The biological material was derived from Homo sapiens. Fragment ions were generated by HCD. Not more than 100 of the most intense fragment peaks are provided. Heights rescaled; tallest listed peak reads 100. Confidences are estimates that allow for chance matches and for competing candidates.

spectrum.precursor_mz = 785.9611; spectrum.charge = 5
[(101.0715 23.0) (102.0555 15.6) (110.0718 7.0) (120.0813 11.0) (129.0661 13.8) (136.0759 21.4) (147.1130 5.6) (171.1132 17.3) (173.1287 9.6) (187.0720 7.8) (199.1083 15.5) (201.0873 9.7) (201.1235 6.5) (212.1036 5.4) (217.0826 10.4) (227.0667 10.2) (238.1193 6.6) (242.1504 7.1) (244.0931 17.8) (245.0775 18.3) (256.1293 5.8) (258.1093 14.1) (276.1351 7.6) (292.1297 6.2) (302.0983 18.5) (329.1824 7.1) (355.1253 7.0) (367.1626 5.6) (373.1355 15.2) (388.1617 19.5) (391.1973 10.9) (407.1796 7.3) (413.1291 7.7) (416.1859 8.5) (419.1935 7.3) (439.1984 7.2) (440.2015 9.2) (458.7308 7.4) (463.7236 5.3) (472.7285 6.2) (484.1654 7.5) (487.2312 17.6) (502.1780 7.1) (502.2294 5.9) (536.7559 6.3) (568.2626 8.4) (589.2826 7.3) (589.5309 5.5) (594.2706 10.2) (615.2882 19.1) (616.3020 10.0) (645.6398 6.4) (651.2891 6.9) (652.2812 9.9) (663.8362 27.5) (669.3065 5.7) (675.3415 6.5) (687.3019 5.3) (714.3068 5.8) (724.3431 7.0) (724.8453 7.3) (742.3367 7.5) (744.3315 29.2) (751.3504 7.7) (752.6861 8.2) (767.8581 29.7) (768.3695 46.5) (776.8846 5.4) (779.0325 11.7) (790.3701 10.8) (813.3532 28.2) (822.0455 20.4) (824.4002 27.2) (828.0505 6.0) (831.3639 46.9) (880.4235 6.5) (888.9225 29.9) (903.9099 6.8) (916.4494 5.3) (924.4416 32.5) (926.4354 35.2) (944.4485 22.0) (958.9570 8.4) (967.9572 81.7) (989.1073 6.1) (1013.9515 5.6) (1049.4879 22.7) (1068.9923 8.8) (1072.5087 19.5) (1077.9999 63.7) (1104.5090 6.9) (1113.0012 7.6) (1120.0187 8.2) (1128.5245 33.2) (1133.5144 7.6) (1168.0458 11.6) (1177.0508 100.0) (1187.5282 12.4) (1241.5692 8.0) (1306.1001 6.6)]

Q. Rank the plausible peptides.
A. SYHVQESLQDEGAEPTGYSAELSSEGIRDDRNEEK (0.99)

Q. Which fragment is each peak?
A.
1177.05  y21++
967.96  y17++
1078.00  y19++
831.36  b7
926.44  b8-H2O
1128.52  y20++
924.44  y16++
888.92  y15++
767.86  y13++
744.33  b6
813.35  b7-H2O
824.40  y14++
101.07  Q immonium
1049.49  y18++
944.45  b8
136.08  Y immonium
388.16  b3
1072.51  b9
615.29  b5
302.10  int DEG
245.08  int DE
244.09  int QD
487.23  b4
171.11  int GI
102.06  E immonium
199.11  int PT
373.14  int QDE
258.11  int QE
129.07  int GA
1187.53  b10
1168.05  y21-H2O++
790.37  y6
217.08  int ES
594.27  b10++
227.07  int DE-H2O
616.30  y10++
201.09  int AE
173.13  int SL-CO
1068.99  y19-H2O++
416.19  b7++
958.96  y17-H2O++
1120.02  y20-NH3++
752.69  y20+++
1241.57  y22++
187.07  int EG
724.85  y12++ 13C
407.18  b7-H2O++
419.19  int PTGY
242.15  int LQ
329.18  int SLQ
110.07  H immonium
724.34  y12++
355.13  int QDE-H2O
1104.51  y30+++
238.12  int PTG-H2O
201.12  int SL
675.34  y5
645.64  y17+++
536.76  b9++
472.73  b8++
828.05  y22+++
714.31  b13-NH3++
256.13  int PTG
147.11  y1
916.45  a8
687.30  b12++
463.72  b8-H2O++

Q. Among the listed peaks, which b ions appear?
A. b3, b4, b5, b6, b7, b8, b9, b10 and b12.

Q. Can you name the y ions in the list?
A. y1, y5, y6, y10, y12, y13, y14, y15, y16, y17, y18, y19, y20, y21, y22 and y30.

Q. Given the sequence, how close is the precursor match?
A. theoretical_mz=785.9577; error=+4.3 ppm.

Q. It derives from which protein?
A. Ezrin (EZR, P15311), residues 482 to 516.